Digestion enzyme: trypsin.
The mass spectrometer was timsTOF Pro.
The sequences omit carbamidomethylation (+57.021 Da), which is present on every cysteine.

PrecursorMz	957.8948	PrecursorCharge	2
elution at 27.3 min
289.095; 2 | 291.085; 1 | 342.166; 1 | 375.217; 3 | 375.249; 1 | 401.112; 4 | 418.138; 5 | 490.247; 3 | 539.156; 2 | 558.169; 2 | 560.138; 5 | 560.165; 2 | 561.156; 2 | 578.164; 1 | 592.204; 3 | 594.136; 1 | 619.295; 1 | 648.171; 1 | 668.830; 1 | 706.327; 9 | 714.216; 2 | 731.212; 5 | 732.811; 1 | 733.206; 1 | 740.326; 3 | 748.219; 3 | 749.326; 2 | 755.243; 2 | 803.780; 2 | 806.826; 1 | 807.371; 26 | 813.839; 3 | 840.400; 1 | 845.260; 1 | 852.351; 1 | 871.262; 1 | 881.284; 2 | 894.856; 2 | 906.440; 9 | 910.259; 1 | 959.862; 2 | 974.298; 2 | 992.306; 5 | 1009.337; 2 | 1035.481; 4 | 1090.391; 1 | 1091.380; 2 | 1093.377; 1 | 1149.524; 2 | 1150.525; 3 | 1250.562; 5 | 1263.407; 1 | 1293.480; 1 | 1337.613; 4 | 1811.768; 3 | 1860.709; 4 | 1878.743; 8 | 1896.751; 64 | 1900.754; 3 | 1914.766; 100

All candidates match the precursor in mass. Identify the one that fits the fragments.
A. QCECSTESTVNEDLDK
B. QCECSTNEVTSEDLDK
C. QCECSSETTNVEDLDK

Pick B, QCECSTNEVTSEDLDK. The counts of b and y ions that match are 11 for A, 16 for B and 11 for C.

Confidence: 90%
What each peak is: 289.095: b2, 375.217: y3, 401.112: b3-17, 418.138: b3, 490.247: y4, 560.165: b4-18, 578.164: b4, 619.295: y5, 648.171: b5-17, 706.327: y6, 740.326: y13-18^2, 749.326: y13^2, 807.371: y7, 813.839: y14^2, 906.440: y8, 992.306: b8-17, 1009.337: b8, 1035.481: y9, 1090.391: b9-18, 1091.380: b9-17, 1149.524: y10, 1150.525: y10 13C, 1250.562: y11, 1337.613: y12, 1914.766: parent